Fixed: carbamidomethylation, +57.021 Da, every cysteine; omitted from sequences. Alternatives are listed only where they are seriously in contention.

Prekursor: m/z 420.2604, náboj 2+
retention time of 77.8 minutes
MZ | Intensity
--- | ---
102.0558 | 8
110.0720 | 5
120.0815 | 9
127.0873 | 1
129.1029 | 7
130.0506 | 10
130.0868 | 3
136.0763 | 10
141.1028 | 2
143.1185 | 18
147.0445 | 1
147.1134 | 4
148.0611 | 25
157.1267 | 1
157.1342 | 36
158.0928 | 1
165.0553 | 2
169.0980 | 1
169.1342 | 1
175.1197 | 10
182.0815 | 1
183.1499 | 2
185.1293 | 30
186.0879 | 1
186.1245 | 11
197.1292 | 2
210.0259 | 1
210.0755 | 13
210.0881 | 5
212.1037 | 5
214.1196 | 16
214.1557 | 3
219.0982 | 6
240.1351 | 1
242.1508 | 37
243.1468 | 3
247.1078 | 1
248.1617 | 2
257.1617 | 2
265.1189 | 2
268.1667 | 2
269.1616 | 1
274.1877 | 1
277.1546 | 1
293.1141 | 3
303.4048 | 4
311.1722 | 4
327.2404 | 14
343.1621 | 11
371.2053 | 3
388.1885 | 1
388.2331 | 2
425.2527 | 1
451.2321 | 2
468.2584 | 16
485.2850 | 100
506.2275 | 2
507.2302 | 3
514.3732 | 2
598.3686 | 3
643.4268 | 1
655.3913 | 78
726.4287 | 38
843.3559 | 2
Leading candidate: LAGIPNVR
Assignment confidence: almost certain
Modified residues: none | Chemical formula: C37H66N12O10 | Precursor error: +4.5 ppm | Matched intensity: 67% | Bonds covered: 7 of 7 | Protein: Aminomethyltransferase (Gcst, Q5BII9) | Species: Drosophila melanogaster | Precursor neutral mass: 838.506 Da
What each peak is: y1 +R = 175.1197 | y2 +V = 274.1877 | y3 +N = 388.2331 | y4 +P = 485.2850 | y4 2+ = 243.1468 | y5 +I = 598.3686 | y6 +G = 655.3913 | y7 +A = 726.4287 | b2 +LA = 185.1293 | b3 +G = 242.1508 | y1-NH3 = 158.0928 | y2-NH3 = 257.1617 | y3-NH3 = 371.2053 | y4-NH3 = 468.2584 | a2 = 157.1342 | a3 = 214.1557 | int. NV-CO = 186.1245 | int. PN = 212.1037 | int. NV = 214.1196 | int. GIP = 268.1667 | int. PNV = 311.1722

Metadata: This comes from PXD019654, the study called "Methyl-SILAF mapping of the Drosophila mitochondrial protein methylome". Organism: Drosophila melanogaster. Proteins were cut into peptides with trypsin. Fragmentation used: HCD.